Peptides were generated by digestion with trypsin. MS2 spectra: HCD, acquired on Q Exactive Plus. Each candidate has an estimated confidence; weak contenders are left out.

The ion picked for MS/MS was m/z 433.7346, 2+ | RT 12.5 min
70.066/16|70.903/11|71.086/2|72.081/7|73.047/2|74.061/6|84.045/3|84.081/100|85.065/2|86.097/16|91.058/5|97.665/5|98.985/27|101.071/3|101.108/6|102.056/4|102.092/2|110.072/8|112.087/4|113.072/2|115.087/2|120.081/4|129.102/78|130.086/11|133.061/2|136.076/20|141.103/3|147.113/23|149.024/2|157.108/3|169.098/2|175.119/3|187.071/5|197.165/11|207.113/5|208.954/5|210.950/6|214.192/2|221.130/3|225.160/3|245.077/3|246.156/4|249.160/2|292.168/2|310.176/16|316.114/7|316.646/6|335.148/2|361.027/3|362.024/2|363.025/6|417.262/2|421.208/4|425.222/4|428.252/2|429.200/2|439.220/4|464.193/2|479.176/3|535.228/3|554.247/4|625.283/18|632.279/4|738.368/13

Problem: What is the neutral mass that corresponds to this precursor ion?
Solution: 865.455 Da, calculated as (m/z − 1.00728) × 2.

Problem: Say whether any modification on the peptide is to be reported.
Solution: Yes, list deamidation on N4.

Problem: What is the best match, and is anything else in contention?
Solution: KIAN(+0.98)EYK (confidence 99%)

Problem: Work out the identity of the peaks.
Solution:
84.045 → imm. E-H2O
84.081 → imm. K-NH3
86.097 → imm. L/I
101.108 → a1
102.056 → imm. E
129.102 → y1-H2O
130.086 → y1-NH3
136.076 → imm. Y
147.113 → y1
214.192 → a2
225.160 → b2-NH3
292.168 → y2-H2O
310.176 → y2
316.114 → internal AN(+0.98)E
421.208 → y3-H2O
425.222 → precursor-NH3++
428.252 → b4
429.200 → internal IAN(+0.98)E
439.220 → y3
479.176 → internal AN(+0.98)EY
554.247 → y4
625.283 → y5
738.368 → y6

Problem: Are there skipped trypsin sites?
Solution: The count is 1, after K1.

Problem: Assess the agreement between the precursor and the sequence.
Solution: From the calculated m/z, 433.7345, an error of +0.1 ppm follows.